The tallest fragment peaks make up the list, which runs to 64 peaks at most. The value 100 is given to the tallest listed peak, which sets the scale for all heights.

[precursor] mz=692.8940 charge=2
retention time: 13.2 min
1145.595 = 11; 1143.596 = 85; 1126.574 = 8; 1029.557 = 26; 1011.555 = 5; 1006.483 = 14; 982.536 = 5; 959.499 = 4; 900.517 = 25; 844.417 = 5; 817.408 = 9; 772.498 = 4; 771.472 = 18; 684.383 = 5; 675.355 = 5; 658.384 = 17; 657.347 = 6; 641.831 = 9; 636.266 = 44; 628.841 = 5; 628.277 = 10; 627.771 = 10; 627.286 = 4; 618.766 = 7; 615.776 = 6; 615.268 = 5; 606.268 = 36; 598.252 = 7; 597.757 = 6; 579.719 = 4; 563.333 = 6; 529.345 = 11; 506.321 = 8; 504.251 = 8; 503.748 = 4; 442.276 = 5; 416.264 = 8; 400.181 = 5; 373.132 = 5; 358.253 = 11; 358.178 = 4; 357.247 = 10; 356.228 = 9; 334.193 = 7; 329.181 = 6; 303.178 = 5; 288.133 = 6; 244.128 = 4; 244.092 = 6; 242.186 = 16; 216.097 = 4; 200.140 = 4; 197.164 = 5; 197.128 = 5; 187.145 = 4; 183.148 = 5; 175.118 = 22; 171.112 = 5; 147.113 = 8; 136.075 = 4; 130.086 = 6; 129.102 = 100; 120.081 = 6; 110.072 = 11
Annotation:
175.118,y1 +R
303.178,y2 +Q
416.264,y3 +L
529.345,y4 +L
658.384,y5 +E
771.472,y6 +L
900.517,y7 +E
1029.557,y8 +E
1143.596,y9 +N
242.186,b2 +IK
356.228,b3 +N
1011.555,y8-18
1126.574,y9-17
684.383,parent-17^2+
373.132,internal NEE
Best match: IKNEELELLQR
Posterior probability: 0.99
Mods: none; Molecular formula: C60H105N17O20; Mass error: +0.9 ppm; Matched intensity: 36%; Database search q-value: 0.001; Measured neutral mass: 1383.773 Da; Residues the ladder does not order: I1-K2

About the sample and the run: Recorded for this sample: organism: unclassified Chromatiaceae bacterium; strain: isolate SS13; material: cells. Protease used: trypsin. Which instrument? Q Exactive HF.